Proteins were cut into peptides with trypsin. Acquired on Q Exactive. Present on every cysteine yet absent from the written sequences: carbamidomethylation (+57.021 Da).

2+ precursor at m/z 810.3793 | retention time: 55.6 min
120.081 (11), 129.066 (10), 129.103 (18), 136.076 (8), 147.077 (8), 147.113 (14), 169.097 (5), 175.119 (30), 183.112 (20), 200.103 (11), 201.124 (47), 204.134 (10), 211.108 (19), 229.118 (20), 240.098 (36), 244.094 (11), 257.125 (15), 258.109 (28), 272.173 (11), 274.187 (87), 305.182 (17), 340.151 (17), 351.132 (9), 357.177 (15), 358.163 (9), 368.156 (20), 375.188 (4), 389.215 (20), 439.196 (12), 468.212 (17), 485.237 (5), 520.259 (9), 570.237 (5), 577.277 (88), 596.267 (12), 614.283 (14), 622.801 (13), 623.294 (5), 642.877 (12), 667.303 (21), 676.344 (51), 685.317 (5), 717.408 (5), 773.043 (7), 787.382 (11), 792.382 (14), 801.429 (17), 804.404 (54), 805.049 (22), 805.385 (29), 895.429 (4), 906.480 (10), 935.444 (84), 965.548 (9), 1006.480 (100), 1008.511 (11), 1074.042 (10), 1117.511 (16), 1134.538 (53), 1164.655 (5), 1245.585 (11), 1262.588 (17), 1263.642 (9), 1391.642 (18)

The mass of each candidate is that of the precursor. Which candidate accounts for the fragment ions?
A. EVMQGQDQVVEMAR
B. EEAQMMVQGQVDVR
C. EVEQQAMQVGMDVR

Result: C, EVEQQAMQVGMDVR. In terms of matched b and y ions, the counts are 3 for A, 4 for B and 16 for C.

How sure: 99%
Ions assigned:
y1: 175.119
int QA: 200.103
a2: 201.124
b2-18: 211.108
b2: 229.118
int EQ-18: 240.098
int QQ: 257.125
int EQ: 258.109
y2: 274.187
b3-18: 340.151
int VEQ: 357.177
b3: 358.163
y3: 389.215
b4-18: 468.212
int VEQQ: 485.237
y4: 520.259
y5: 577.277
b5-18: 596.267
b5: 614.283
y11-18^2: 622.801
y11-17^2: 623.294
b6-18: 667.303
y6: 676.344
b6: 685.317
y7-17: 787.382
y7: 804.404
y8: 935.444
y9: 1006.480
y10-17: 1117.511
y10: 1134.538
y11: 1262.588
y12: 1391.642